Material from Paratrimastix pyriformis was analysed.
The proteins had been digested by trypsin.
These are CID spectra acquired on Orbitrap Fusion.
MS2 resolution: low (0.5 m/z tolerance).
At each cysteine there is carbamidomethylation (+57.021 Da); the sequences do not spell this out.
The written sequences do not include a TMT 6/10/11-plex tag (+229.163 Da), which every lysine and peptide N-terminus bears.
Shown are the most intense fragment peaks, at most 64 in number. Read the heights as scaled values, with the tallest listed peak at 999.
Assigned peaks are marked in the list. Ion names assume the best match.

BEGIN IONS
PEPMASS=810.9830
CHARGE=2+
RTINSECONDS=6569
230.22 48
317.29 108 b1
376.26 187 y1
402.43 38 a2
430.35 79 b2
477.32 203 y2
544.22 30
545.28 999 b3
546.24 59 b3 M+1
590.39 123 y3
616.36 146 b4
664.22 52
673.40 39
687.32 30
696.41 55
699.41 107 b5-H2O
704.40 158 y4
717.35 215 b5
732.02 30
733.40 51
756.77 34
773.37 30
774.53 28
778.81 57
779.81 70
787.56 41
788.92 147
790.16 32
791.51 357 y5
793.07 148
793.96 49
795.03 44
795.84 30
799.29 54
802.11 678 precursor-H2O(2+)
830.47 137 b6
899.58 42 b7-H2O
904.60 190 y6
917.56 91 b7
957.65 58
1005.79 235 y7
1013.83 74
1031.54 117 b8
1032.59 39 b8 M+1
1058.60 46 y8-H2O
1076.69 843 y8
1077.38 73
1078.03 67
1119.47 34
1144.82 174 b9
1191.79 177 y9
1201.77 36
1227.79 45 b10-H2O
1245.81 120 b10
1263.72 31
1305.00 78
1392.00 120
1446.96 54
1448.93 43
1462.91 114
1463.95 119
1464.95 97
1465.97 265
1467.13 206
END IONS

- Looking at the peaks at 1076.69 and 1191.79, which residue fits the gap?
  That is a gap of 115.10, so it matches aspartate (D) (residue mass 115.03).

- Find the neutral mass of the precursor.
  From (m/z − 1.00728) × 2 we get 1619.951 Da.

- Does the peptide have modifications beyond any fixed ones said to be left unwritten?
  No, none.

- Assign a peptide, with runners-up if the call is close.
  SLDATLSNLTK [confident, 99%]

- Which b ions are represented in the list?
  b1, b2, b3, b4, b5, b6, b7, b8, b9 and b10.

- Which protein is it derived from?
  WASH complex subunit 4 (PAPYR_618, A0ABQ8UUT7), residues 980 to 990.

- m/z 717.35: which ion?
  You are looking at b5 at m/z 717.35, which corresponds to the first 5 residues (SLDAT), charge 1+.

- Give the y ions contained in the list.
  y1, y2, y3, y4, y5, y6, y7, y8 and y9.